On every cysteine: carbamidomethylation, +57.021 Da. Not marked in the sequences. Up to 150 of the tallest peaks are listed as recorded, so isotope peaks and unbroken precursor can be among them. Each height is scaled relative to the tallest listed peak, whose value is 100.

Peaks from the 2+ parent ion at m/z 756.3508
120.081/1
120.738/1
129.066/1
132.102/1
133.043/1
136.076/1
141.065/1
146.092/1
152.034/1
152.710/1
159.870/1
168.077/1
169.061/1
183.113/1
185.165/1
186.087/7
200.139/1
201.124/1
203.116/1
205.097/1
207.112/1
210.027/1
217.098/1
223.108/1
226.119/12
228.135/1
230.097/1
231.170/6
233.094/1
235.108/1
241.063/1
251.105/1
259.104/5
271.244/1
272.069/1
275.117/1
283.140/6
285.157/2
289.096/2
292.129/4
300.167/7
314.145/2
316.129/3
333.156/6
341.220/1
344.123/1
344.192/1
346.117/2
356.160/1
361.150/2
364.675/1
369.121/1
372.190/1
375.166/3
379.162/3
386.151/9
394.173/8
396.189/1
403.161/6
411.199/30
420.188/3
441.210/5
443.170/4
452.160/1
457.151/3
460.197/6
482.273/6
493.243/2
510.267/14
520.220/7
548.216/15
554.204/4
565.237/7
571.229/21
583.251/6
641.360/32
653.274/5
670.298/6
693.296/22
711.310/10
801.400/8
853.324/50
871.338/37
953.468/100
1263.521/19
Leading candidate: QGFSYQCPQGQVI
Match confidence: almost certain
Monoisotopic mass: 1510.6875 Da; Error: -0.3 ppm; Matched intensity: 60%; Taxon: Homo sapiens; Precursor neutral mass: 1510.687 Da
Annotated peaks: y(1) = 132.102, y(2) = 231.170, y(6) = 641.360, y(7) = 801.400, b(2) = 186.087, b(3) = 333.156, b(4) = 420.188, b(5) = 583.251, b(6) = 711.310, b(7) = 871.338, y(3)-H2O = 341.220, b(2)-H2O = 168.077, b(2)-NH3 = 169.061, b(3)-NH3 = 316.129, b(4)-NH3 = 403.161, b(5)-H2O = 565.237, b(6)-H2O = 693.296, b(7)-H2O = 853.324, b(11)-H2O = 1263.521, int QV-CO = 200.139, int GF = 205.097, int FS-CO = 207.112, int FS-H2O = 217.098, int SY-CO = 223.108, int PQ = 226.119, int QV = 228.135, int SY-H2O = 233.094, int FS = 235.108, int SY = 251.105, int PQG = 283.140, int GQV = 285.157, int QC = 289.096, int YQ = 292.129, int QGQ = 314.145, int SYQ-H2O = 361.150, int SYQ = 379.162, int QCP = 386.151, int PQGQ = 411.199, int CPQG = 443.170, int YQC = 452.160, int PQGQV = 510.267, imm(F) = 120.081, imm(C(cam)) = 133.043, imm(Y) = 136.076

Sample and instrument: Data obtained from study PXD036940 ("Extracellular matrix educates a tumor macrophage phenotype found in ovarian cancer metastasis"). Organism(s): Homo sapiens. The sample: clinical group: ovarian cancer metastasis; extract: ECM enrichment, urea solubilization, trypsin digest. Proteins were subjected to digestion with trypsin. Spectra from Q Exactive.